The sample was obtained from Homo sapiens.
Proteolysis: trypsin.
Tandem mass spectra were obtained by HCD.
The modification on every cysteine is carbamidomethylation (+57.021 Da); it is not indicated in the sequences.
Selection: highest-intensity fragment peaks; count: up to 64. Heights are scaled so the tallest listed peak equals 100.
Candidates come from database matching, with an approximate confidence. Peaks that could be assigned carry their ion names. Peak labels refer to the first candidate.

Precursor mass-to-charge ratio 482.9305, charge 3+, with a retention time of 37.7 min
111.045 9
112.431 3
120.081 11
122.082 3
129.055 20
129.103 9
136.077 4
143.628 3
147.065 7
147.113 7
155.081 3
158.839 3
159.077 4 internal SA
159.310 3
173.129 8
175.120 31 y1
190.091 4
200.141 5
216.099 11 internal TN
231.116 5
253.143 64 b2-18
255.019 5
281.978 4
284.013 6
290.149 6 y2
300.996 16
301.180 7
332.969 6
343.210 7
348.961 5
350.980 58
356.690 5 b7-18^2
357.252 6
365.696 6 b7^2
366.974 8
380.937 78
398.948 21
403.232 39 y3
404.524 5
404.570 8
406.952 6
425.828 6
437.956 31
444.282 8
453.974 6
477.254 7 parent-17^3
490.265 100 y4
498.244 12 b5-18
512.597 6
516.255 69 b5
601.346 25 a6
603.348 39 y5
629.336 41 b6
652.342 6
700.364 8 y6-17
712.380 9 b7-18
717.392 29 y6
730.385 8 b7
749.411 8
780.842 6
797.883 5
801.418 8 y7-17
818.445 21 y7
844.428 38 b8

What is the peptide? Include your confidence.
NRSASITNLSLDR
Confidence in the match: firm, 99%

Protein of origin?
1-phosphatidylinositol 3-phosphate 5-kinase (PIKFYVE, Q9Y2I7), residues 303 to 315.